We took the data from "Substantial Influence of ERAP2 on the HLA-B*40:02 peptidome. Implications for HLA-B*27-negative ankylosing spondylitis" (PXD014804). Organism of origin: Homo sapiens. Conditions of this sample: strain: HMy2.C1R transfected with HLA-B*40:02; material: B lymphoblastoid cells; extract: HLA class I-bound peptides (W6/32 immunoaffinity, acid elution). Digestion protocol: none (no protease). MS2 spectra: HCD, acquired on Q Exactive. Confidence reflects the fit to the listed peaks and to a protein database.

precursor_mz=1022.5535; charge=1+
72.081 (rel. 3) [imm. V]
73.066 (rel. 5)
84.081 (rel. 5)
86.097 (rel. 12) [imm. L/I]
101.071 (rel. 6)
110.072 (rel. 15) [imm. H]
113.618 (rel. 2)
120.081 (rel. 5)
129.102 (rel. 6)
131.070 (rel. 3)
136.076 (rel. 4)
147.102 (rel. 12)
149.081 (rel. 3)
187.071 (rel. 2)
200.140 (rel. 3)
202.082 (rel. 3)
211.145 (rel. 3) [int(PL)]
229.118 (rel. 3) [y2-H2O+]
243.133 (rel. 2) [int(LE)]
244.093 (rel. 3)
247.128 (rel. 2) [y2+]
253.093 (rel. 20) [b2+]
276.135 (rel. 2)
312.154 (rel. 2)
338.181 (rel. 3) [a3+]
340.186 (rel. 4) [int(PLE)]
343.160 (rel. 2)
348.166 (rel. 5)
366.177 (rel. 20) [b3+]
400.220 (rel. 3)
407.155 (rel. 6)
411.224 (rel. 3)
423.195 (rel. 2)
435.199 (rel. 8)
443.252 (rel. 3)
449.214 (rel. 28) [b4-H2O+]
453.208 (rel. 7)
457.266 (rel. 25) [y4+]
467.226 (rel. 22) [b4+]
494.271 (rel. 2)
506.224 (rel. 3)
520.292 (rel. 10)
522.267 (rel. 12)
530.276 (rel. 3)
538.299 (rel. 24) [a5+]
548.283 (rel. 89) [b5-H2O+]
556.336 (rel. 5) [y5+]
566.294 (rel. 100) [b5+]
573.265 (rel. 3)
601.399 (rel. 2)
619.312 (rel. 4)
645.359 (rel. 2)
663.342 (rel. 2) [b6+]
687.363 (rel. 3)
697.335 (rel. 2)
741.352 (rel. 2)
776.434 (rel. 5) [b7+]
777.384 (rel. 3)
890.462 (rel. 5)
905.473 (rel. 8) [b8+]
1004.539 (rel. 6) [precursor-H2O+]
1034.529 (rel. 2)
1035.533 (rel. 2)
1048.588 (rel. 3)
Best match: HDITVPLEV
Probability: 99%
Formula: C46H75N11O15 | Calculated mass: 1021.5444 Da | Mass error: +1.8 ppm | Bond coverage: 7 of 8 | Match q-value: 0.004 | Protein's organism: Homo sapiens | Neutral mass: 1021.546 Da | Order not fixed by the main ion series: H1-D2